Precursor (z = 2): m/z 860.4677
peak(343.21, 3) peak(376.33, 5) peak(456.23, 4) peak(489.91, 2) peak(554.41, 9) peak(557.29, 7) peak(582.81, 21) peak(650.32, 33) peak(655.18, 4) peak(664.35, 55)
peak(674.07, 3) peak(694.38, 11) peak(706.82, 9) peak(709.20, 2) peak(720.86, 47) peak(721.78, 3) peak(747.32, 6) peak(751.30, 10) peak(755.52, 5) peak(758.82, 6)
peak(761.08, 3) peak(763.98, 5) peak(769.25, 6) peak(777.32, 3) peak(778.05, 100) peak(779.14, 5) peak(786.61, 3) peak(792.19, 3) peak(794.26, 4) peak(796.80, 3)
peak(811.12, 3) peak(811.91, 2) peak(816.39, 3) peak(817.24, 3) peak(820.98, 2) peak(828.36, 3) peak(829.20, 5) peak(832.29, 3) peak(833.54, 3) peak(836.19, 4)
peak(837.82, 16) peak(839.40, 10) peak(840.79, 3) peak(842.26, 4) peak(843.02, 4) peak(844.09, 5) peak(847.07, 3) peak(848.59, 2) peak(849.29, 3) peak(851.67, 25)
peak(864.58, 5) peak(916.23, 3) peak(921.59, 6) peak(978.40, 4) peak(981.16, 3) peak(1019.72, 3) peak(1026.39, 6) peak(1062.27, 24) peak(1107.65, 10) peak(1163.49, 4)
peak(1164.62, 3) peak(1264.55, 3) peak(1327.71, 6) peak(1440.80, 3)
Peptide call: (+229.16)-LITHGLGGEGYLNF
Conf.: very high, 99%
Modifications: a TMT 6/10/11-plex tag on the N-terminus
Error: +0.8 ppm
Explained intensity: 57%
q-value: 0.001
Neutral mass: 1718.921 Da
Cleavage: one end was not made by the enzyme
Order taken from the database: G8-E9, G10-Y11
Peak labels:
343.21  b1+
456.23  b2+
554.41  b9++
557.29  b3+
664.35  b11++
694.38  b4+
720.86  b12++
751.30  b5+
778.05  b13++
839.40  y8-NH3+
851.67  p-H2O++
864.58  b6+
921.59  b7+
1026.39  y10+
1107.65  b9+
1163.49  y11+
1264.55  y12+
1327.71  b11+
1440.80  b12+

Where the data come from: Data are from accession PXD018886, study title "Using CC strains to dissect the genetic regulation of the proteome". Organism(s): Mus musculus. Liver lysed in urea/EPPS, reduced, alkylated, Lys-C/trypsin digested, TMT11plex labelled with pooled reference channel, basic pH reversed-phase fractionation (12 of 24 fractions), nanoLC on Accucore C18, Orbitrap Fusion Lumos SPS-MS3. Recorded for this sample: material: liver; strain: Collaborative Cross inbred strains (mixed); mixed: 10 Collaborative Cross mice of both sexes plus pooled reference channel. Digestion protease: trypsin. Acquired on Orbitrap Fusion Lumos with CID. Low-resolution MS/MS; allow 0.5 m/z on fragment masses.